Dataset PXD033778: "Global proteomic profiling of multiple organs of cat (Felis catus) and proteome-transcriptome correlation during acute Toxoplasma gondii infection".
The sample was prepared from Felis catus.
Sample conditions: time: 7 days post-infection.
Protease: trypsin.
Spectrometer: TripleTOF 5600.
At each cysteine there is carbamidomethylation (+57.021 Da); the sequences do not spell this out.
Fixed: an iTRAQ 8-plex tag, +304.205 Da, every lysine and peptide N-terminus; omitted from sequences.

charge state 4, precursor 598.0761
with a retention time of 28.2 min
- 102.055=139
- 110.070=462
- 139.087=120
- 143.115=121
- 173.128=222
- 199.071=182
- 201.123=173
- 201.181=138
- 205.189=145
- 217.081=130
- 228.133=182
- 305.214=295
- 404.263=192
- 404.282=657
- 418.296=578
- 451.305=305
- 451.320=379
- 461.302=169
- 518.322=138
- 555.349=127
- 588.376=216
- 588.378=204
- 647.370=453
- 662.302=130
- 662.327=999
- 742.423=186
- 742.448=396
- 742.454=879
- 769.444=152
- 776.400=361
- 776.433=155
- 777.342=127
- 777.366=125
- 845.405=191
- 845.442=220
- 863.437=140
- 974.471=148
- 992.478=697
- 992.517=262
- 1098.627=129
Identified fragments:
* 451.320 = y1 +K
* 588.376 = y2 +H
* 742.454 = y4 +PG
* 1098.627 = y8
* 404.282 = b1 +V
* 461.302 = b2 +G
* 518.322 = b3 +G
* 647.370 = b4 +E
* 776.400 = b5 +E
* 863.437 = b6 +S
* 992.478 = b7 +E
* 845.442 = b6-18
* 974.471 = b7-18
* 173.128 = int(VT-28)
* 199.071 = int(ES-18)
* 201.123 = int(VT)
* 217.081 = int(ES)
* 228.133 = int(GGL)
* 102.055 = E immonium
* 110.070 = H immonium
* 305.214 = intact tag
Top hit: VGGEESEVTVGGLEPGHK
Reliability: 99%
Alternative assignments: none found
Molecular formula: C89[13C]14H169N27[15N]2O35
Theoretical neutral mass: 2388.2746 Da
Error: +0.3 ppm
Cleavages seen: 11 of 17
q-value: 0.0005
Source protein: Tenascin XB (TNXB, A0ABI7YZP1)
Location: 2396-2413